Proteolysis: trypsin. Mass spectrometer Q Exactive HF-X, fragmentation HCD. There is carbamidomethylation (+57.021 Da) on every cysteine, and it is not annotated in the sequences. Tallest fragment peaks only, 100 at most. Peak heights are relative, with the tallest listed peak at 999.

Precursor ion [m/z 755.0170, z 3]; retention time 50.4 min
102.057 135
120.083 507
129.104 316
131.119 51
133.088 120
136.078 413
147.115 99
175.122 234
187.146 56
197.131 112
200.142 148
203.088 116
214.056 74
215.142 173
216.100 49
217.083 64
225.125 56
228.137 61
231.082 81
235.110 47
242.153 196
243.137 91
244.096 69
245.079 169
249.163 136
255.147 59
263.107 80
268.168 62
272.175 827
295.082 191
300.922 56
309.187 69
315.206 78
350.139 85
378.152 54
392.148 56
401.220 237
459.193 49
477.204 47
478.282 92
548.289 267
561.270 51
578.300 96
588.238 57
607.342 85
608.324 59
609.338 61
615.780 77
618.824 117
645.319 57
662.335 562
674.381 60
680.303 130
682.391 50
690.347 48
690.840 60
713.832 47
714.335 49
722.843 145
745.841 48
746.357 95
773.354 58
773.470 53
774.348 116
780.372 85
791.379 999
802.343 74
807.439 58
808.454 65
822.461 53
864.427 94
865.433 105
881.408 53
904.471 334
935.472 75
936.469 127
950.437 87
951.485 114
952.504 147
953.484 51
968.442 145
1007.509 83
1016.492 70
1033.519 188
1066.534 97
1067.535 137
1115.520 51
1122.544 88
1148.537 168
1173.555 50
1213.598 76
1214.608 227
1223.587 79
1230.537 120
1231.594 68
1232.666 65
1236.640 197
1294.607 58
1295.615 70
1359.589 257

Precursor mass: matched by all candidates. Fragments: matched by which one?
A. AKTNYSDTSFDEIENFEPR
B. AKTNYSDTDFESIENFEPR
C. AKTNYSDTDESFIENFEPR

Pick A, AKTNYSDTSFDEIENFEPR.

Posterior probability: 0.99
Ions assigned:
102.057 → immonium E
120.083 → immonium F
136.078 → immonium Y
175.122 → y1
200.142 → b2
215.142 → int. EI-CO
216.100 → int. TN
217.083 → int. DT
225.125 → int. EI-H2O
235.110 → int. SF
243.137 → int. EI
244.096 → int. EN
245.079 → int. DE
255.147 → y2-NH3
263.107 → int. FD
272.175 → y2
350.139 → int. SFD
392.148 → int. FDE
401.220 → y3
548.289 → y4
561.270 → b5-NH3
578.300 → b5
615.780 → b11++
662.335 → y5
680.303 → b12++
774.348 → y6-NH3
780.372 → b7
791.379 → y6
881.408 → b8
904.471 → y7
950.437 → b9-H2O
968.442 → b9
1016.492 → y8-NH3
1033.519 → y8
1115.520 → b10
1148.537 → y9
1230.537 → b11
1295.615 → y10
1359.589 → b12